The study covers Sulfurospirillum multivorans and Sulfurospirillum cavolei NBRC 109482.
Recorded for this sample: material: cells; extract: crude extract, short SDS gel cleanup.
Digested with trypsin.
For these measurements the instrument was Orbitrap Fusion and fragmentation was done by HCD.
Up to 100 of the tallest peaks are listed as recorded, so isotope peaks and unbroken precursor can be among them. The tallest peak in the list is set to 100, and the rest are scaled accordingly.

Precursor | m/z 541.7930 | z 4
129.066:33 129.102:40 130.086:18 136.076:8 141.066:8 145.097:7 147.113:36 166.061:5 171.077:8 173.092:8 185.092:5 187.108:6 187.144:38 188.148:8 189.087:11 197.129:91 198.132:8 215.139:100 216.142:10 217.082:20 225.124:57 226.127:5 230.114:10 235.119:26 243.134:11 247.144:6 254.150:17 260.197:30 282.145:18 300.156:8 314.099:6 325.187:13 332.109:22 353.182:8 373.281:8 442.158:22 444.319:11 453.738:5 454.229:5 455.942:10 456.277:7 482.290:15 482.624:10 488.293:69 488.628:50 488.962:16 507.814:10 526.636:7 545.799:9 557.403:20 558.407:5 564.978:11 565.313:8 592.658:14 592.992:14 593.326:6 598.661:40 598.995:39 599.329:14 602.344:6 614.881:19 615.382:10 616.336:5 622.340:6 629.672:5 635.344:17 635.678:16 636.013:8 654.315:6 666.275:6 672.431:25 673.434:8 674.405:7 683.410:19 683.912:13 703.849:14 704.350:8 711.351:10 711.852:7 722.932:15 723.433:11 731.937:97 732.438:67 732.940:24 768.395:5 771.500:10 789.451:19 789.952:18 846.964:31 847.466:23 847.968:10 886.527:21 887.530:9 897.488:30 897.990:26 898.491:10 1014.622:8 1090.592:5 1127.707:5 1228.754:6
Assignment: ELGATDDPHTLKDVDLAIIK (confidence 0.99)
Formula: C95H158N24O33 | Cleavages seen: 18 of 19 | Organism: Sulfurospirillum multivorans | Precursor neutral mass: 2163.143 Da | Residues whose order the peaks leave open: E1-L2
Assignments: a2 215.139, y13(2+) 731.937, y13(3+) 488.293, y13(2+) isotope 732.438, b2-H2O 225.124, y13(3+) isotope 488.628, y16(3+) 598.661, y1-H2O 129.102, y16(3+) isotope 598.995, y3(2+) 187.144, y1 147.113, int(GA) 129.066, y15(2+) 846.964, y16(2+) 897.488, y2 260.197, int(PH) 235.119, y16(2+) isotope 897.990, y6 672.431, y13(2+) 2nd isotope 732.940, y15(2+) isotope 847.466, int(TDD) 332.109, y8 886.527, y5 557.403, int(TD) 217.082, y14(2+) 789.451, y12(2+) 683.410, y11(2+) 614.881, y1-NH3 130.086, y14(2+) isotope 789.952, b3-H2O 282.145, y13(3+) 2nd isotope 488.962, y13-H2O(2+) 722.932, y16(3+) 2nd isotope 599.329, y12(2+) isotope 683.912, int(TD-CO) 189.087, y4 444.319, b2 243.134, y13-H2O(2+) isotope 723.433, y15(3+) 564.978, y7 771.500, y15(2+) 2nd isotope 847.968, y12(3+) 455.942, y16(2+) 2nd isotope 898.491, y11(2+) isotope 615.382, int(GAT) 230.114, a2 isotope 216.142, y9(2+) 507.814, y8 isotope 887.530, int(AT) 173.092, y6 isotope 673.434, y9 1014.622, y15(3+) isotope 565.313, b4-H2O 353.182, b3 300.156, y3 373.281, y12-H2O(2+) 674.405, y12(3+) isotope 456.277, int(AT-CO) 145.097, y14(3+) 526.636, int(TDD-H2O) 314.099, y17(3+) 622.340, y11 1228.754, b5-H2O 454.229, y5 isotope 558.407, b2-H2O isotope 226.127, y10 1127.707